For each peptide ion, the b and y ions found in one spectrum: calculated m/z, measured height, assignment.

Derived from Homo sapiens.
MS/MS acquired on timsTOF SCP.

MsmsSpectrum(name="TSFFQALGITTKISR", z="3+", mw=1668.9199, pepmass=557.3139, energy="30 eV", mz_array=np.array([875.531,818.509,741.427,705.425,667.893,611.282,604.378,530.330,503.330,438.269,409.758,375.235,353.216,336.155]), intensity_array=np.array([41,34,69,8,100,38,39,42,51,24,46,44,73,16]), assignment=["y8","y7","y13++","y6","y12++","b5","y5","y10++","y4","y8++","y7++","y3","y6++","b3"])

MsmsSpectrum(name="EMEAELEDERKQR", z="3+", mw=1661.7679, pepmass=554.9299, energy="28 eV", mz_array=np.array([1073.570,831.443,767.370,701.850,637.328,601.810,587.374,537.289,480.746,461.170,431.272,416.225,390.133,358.712,261.090]), intensity_array=np.array([3,14,9,61,75,100,10,87,44,14,37,16,21,49,20]), assignment=["y8","y6","y12++","y11++","y10++","y9++","y4","y8++","y7++","b4","y3","y6++","b3","y5++","b2"])

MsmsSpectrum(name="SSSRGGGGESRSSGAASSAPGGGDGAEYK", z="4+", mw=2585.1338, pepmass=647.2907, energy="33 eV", mz_array=np.array([950.421,853.369,818.867,796.347,783.349,696.317,660.798,567.277,475.714]), intensity_array=np.array([32,48,40,47,100,67,40,29,73]), assignment=["y10","y9","b19++","y8","b18++","b16++","b15++","y5","y10++"])

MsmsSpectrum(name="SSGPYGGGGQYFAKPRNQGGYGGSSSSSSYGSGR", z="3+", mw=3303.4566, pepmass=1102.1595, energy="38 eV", mz_array=np.array([1229.062,1073.997,974.431,606.252,376.194]), intensity_array=np.array([96,100,30,14,58]), assignment=["y24++","y22++","y20++","b7","y4"])

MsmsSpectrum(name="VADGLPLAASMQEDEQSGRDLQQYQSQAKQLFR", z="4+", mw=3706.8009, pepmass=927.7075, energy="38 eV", mz_array=np.array([1341.647,983.516,808.456,762.462,666.382,563.330,553.309,553.298,456.245,435.271,343.161,286.140]), intensity_array=np.array([29,34,36,20,29,74,20,33,81,33,100,50]), assignment=["y22++","y16++","b9","y6","b7","y4","y9++","b6","b5","y3","b4","b3"])

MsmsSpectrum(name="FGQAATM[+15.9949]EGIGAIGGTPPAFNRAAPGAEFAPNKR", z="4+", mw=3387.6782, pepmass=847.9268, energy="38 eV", mz_array=np.array([1157.606,1063.548,1035.037,1022.461,1006.527,956.003,932.495,909.377,907.476,852.356,823.432,732.415,585.347,576.278,543.788,514.310,475.230,404.193,333.156,293.177,205.097]), intensity_array=np.array([61,59,53,10,51,51,97,9,52,32,37,61,70,69,100,67,69,87,83,91,52]), assignment=["y11","y21++","y20++","b10","y19++","y18++","y8","b9","y17++","b8","y15++","y6","y5","b6","y10++","y4","b5","b4","b3","y5++","b2"])

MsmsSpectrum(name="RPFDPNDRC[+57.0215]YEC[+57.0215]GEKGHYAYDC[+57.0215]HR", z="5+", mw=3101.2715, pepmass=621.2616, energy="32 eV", mz_array=np.array([1178.480,1141.479,991.418,984.399,898.859,891.360,842.379,834.338,826.838,821.336,805.827,750.299,746.823,727.352,725.812,718.312,661.291,653.791,613.309,589.743,587.235,579.759,561.233,516.257,499.744,492.703,472.209,421.693,411.172,401.230,375.653,312.178,294.121,254.161,236.608]), intensity_array=np.array([5,6,5,9,6,6,5,10,8,14,10,53,11,6,24,8,10,2,6,9,37,7,7,100,8,8,42,5,13,9,7,12,13,7,6]), assignment=["y9","b18++","b16++","y7","b14++","y14++","b7","b13++","y13++","y6","b12++","y5","y12++","b6","b11++","y11++","b10++","y10++","b5","y9++","y4","b9++","y8++","b4","b8++","y7++","y3","b7++","y6++","b3","y5++","y2","y4++","b2","y3++"])

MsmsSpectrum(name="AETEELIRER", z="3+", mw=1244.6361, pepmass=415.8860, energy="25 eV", mz_array=np.array([944.516,686.431,587.807,573.347,523.285,472.762,431.177,408.240,343.719,304.162,287.177]), intensity_array=np.array([27,91,48,23,57,100,65,48,81,49,84]), assignment=["y7","y5","y9++","y4","y8++","y7++","b4","y6++","y5++","y2","y4++"])

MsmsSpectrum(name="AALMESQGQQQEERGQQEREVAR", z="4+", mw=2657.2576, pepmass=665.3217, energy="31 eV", mz_array=np.array([788.361,679.350,630.368,536.778,516.249,474.267,387.206,380.209,345.224,256.166]), intensity_array=np.array([48,81,62,89,19,54,45,81,99,100]), assignment=["b8","y11++","y5","y9++","b5","y4","b4","y6++","y3","b3"])